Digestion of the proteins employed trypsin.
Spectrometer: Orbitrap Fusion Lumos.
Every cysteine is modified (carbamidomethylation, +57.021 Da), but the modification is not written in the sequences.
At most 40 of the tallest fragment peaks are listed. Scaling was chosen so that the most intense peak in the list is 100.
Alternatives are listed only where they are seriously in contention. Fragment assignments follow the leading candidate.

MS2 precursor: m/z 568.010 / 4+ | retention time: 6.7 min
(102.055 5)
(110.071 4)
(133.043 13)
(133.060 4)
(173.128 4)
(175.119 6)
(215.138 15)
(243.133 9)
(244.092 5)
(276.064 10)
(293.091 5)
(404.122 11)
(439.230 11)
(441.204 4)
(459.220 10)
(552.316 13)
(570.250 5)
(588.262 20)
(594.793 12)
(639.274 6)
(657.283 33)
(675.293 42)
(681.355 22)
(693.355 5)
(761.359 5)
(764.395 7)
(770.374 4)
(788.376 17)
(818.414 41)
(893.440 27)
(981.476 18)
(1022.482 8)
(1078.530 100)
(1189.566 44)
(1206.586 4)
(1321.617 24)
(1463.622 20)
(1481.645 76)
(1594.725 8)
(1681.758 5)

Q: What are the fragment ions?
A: {"y1": 175.119, "y3": 439.230, "y4": 552.316, "y5": 681.355, "y6": 818.414, "y7": 981.476, "y8": 1078.530, "y9": 1206.586, "y10": 1321.617, "y11": 1481.645, "y12": 1594.725, "y13": 1681.758, "b5": 459.220, "b6": 588.262, "b7": 675.293, "b8": 788.376, "y9-NH3": 1189.566, "y9-H2O++": 594.793, "y11-H2O": 1463.622, "b6-H2O": 570.250, "b7-H2O": 657.283, "b8-H2O": 770.374, "DQ internal": 244.092, "CD internal": 276.064, "CDQ internal": 404.122, "imm. E": 102.055, "imm. H": 110.071, "imm. C(cam)": 133.043}

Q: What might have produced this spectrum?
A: KGGSEESLCDQPYHEIYTR
Confidence: firm, 99%
Alternative assignments: none close
Looks chimeric with: LEEANSMLTK (2+), giving b2 243.133, y6 693.355, y7 764.395, y8 893.440, y9 1022.482